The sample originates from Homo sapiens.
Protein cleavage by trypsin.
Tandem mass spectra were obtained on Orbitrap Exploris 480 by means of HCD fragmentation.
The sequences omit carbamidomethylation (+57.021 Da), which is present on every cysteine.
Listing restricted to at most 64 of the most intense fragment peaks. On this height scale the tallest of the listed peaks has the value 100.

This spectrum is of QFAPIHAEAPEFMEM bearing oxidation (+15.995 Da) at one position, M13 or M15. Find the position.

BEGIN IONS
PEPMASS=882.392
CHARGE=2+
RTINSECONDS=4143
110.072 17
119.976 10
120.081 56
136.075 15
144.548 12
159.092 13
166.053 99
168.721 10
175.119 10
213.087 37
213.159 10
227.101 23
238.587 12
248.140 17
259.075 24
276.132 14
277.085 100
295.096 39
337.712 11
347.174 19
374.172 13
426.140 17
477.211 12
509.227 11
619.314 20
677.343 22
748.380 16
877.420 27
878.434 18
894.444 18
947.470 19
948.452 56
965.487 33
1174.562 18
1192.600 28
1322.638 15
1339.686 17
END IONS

Position of the modification: M15. Written out: QFAPIHAEAPEFMEM[+15.9949]. M15, not M13, is consistent with y1 at 166.053 and y2 at 295.096.

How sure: near certain, 99%
Peak assignments: 110.072 [H immonium], 120.081 [F immonium], 166.053 [y1], 227.101 [internal-PE], 248.140 [a2], 276.132 [b2], 277.085 [y2-H2O], 295.096 [y2], 347.174 [b3], 374.172 [internal-PEF], 426.140 [y3], 677.343 [b6-NH3], 748.380 [b7-NH3], 877.420 [b8-NH3], 894.444 [b8], 947.470 [b9-H2O], 948.452 [b9-NH3], 965.487 [b9], 1174.562 [b11-NH3]